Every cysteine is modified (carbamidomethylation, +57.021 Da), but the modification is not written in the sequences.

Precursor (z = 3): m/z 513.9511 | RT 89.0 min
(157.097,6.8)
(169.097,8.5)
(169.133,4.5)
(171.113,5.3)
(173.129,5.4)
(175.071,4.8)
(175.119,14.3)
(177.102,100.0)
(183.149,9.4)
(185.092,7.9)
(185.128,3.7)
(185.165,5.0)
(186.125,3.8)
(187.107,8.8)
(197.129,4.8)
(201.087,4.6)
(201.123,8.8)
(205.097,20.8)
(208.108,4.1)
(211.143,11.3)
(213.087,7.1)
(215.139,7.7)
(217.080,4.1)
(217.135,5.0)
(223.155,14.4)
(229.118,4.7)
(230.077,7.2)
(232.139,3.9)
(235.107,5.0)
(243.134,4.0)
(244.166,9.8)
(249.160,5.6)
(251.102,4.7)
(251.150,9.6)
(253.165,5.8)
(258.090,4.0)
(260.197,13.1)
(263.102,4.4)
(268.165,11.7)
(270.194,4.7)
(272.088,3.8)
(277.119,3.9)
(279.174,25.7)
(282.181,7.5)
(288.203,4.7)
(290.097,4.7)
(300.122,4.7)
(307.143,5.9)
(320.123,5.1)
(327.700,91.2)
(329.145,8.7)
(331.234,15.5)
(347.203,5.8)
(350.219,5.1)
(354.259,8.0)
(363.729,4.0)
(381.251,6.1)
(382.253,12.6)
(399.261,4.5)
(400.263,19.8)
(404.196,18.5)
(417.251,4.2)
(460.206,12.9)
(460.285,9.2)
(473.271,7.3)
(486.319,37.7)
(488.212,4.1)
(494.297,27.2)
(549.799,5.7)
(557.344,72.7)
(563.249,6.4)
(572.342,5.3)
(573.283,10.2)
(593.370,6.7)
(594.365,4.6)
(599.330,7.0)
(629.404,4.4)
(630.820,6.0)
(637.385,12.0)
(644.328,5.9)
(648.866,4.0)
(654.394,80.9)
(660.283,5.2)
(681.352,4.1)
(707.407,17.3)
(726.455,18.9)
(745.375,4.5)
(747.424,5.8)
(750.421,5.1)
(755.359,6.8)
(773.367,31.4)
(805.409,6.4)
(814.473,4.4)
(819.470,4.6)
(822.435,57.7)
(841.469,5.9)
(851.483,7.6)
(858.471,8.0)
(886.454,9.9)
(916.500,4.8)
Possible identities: {"TDKDIAEIPPLTAR": "99%"}
Mods: none; Elemental formula: C67H114N18O23; Mass error: +0.7 ppm; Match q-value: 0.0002; Source protein: Outer membrane protein c (oprC, O66812); Residues: 570-583; Organism: Aquifex aeolicus; Termini: one end was not made by the enzyme
Identified fragments: 175.119 = y1, 217.080 = b2, 279.174 = y5^2, 327.700 = y6^2, 347.203 = y3, 460.206 = b4, 460.285 = y4, 557.344 = y5, 573.283 = b5, 644.328 = b6, 654.394 = y6, 745.375 = a7, 755.359 = b7-18, 773.367 = b7, 886.454 = b8

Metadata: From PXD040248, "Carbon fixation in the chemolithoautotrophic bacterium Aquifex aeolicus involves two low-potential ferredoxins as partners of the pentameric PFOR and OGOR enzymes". The sample was taken from Aquifex aeolicus. The sample: strain: VF5; material: cells; medium: SME mineral medium with thiosulfate under H2/CO2; time: late exponential phase; extract: total protein extract (5% SDS), S-Trap digestion. enzyme=trypsin. Spectra from Q Exactive, fragmentation method HCD.